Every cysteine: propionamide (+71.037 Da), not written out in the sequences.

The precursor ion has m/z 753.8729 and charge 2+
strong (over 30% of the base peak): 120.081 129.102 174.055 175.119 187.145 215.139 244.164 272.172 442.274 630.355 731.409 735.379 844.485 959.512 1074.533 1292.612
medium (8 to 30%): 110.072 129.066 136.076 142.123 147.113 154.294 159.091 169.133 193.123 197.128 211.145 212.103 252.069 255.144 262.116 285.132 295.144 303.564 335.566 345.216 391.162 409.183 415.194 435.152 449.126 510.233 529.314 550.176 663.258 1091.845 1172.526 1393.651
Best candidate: ITW(+31.99)DDLTTSGLPR (0.90)
PTMs: dioxidation on W3
Molecular formula: C65H103N17O24
Mass error: -3.3 ppm
From protein: Epimerase family protein SDR39U1 (SDR39U1, Q17QH8)
Interpreted peaks:
159.091  Imm-W
175.119  y1
187.145  a2
197.128  b2-H2O
211.145  LP internal
215.139  b2
255.144  y2-NH3
272.172  y2
415.194  b3-H2O
435.152  TW(+31.99)D internal
442.274  y4
449.126  W(+31.99)DD internal
529.314  y5
550.176  TW(+31.99)DD internal
630.355  y6
663.258  b5
731.409  y7
844.485  y8
959.512  y9
1074.533  y10
1292.612  y11
1393.651  y12

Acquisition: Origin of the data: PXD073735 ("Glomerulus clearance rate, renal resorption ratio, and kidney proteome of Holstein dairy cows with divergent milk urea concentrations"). The sample was sourced from Bos taurus. Sample conditions: strain: German Holstein; material: kidney cortex and medulla; medium: total mixed ration, 15% crude protein. Enzyme: trypsin. Recorded on Q Exactive HF.